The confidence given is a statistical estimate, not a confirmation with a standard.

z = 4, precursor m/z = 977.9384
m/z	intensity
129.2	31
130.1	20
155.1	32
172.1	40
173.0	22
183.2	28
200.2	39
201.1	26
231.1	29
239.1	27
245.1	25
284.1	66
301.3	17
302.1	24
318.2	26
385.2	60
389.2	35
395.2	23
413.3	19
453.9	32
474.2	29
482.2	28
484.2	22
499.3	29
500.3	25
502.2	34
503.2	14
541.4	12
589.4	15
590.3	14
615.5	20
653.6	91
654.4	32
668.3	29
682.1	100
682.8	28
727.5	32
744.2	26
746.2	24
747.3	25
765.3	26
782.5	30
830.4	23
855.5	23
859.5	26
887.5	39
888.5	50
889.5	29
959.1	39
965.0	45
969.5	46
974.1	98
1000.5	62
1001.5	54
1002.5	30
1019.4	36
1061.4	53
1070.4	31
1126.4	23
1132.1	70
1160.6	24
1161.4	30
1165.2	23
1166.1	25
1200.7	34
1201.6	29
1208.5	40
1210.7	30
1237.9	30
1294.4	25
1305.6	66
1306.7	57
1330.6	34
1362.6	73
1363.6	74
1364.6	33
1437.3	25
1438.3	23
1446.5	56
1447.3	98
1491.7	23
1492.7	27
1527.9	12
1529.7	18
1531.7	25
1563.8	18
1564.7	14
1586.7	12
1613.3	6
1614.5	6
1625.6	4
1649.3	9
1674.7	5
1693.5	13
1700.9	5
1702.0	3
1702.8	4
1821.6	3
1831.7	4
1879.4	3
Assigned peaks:
ion	m/z
y2 +HK	284.1
y3 +T	385.2
y4 +V	484.2
y7 +DEM	859.5
y9 +SD	1061.4
y10 +F	1208.5
y11 +P	1305.6
y11(2+)	653.6
y12 +G	1362.6
y12(2+)	682.1
y13 +E	1491.7
y13(2+)	746.2
y18(2+)	1019.4
y26(2+)	1446.5
y32(3+)	1160.6
b2 +QA	200.2
y1-18	129.2
y15-17	1674.7
y26-18(2+)	1437.3
b7-17	668.3
b8-18	830.4
b10-18	1000.5
b22-18(2+)	1165.2
a2	172.1
y20(3+) or b15(2+)	765.3
b23-18(2+) or a12	1200.7
y22-18(2+) or b12-18	1210.7
y11 isotope	1306.7
y12 isotope	1363.6
y13 isotope	1492.7
Peptide call: QATESPAYGIPLKDGSEQTDEEAEGPFSDDEMVTHK
Probability: 0.99
Modified residues: none
Theoretical neutral mass: 3907.7218 Da
Precursor mass error: +0.7 ppm
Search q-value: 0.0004
Protein match: Receptor expression-enhancing protein 3 (Reep3, Q99KK1)
Species: Mus musculus
Residues the ladder does not order: Q1-A2, T3-E4, S5-I10, P11-Q18, T19-A23, S28-D29, D30-M32, H35-K36

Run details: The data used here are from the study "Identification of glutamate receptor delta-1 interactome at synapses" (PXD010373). The sample comes from Mus musculus. Recorded for this sample: strain: Swiss; material: brain synaptic membrane fraction; time: postnatal day 15; extract: immunoprecipitation, on-bead tryptic digest. The protein sample was treated with trypsin for digestion. Spectra were acquired by HCD fragmentation; the instrument was Orbitrap Fusion Lumos. Fragments were measured at unit resolution, so match them within 0.5 m/z.